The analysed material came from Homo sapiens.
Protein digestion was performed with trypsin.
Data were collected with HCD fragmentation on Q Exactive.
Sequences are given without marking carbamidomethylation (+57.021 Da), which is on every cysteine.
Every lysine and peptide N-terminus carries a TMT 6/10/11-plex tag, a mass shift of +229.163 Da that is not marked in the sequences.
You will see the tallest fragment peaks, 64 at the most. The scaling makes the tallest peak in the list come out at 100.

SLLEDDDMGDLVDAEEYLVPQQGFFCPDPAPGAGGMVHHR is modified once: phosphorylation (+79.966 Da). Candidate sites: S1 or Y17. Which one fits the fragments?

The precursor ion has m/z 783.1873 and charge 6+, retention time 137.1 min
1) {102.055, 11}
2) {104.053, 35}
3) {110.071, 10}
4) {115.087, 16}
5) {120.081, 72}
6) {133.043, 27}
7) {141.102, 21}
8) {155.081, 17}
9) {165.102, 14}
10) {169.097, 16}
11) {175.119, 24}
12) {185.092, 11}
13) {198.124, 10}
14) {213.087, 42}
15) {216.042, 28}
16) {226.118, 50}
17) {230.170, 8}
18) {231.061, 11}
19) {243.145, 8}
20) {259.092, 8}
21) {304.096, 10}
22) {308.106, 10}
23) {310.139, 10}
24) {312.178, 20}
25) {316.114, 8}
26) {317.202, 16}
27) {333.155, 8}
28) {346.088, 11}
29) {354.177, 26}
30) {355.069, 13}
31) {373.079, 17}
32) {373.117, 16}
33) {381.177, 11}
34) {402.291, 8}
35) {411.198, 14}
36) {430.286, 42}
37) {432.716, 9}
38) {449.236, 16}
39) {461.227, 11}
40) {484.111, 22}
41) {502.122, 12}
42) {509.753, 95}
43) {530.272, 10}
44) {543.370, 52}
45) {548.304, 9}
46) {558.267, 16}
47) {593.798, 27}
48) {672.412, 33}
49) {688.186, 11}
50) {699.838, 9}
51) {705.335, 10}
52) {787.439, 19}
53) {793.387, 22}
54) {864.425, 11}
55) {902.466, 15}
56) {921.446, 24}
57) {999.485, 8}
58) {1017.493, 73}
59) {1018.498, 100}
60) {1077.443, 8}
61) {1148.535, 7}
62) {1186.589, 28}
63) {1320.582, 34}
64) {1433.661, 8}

Y17 is the modified position, so the peptide reads SLLEDDDMGDLVDAEEY[Phospho]LVPQQGFFCPDPAPGAGGMVHHR. There is a fit between b2 at 430.286, b3 at 543.370 and b7 at 1017.493 and Y17, and none between b2 at 430.286, b3 at 543.370 and b7 at 1017.493 and S1.

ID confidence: confident, 99%
Matched peaks: 1018.498 y10, 509.753 y10++, 1017.493 b7, 120.081 Imm-F, 543.370 b3, 226.118 int PQ, 213.087 int PD, 430.286 b2, 104.053 Imm-M, 1320.582 b10, 672.412 b4, 1186.589 y12, 216.042 Imm-Y(ph), 133.043 Imm-C(cam), 593.798 y12++, 354.177 int PQQ, 921.446 y9, 175.119 y1, 484.111 int EEY[Phospho]-H2O, 793.387 y7, 141.102 int PA-CO, 312.178 y2, 787.439 b5, 373.079 int EY[Phospho], 155.081 int PG, 373.117 int CPD, 449.236 y3, 317.202 b1, 169.097 int PA, 558.267 int PQQGF, 902.466 b6, 411.198 int PQQG, 355.069 int EY[Phospho]-H2O, 502.122 int EEY[Phospho], 381.177 int PDPA, 185.092 int PD-CO, 231.061 int DD, 864.425 y8, 346.088 int DDD, 461.227 y9++, 102.055 Imm-E, 110.071 Imm-H, 705.335 int PQQGFF, 198.124 int PQ-CO, 304.096 int DMG, 308.106 int FC, 310.139 int PDP, 699.838 y14++, 548.304 y4, 432.716 y8++, 402.291 a2, 999.485 b7-H2O, 259.092 int EE, 333.155 int QGF, 230.170 cleaved tag, 316.114 int DAE, 1433.661 b11, 1148.535 b8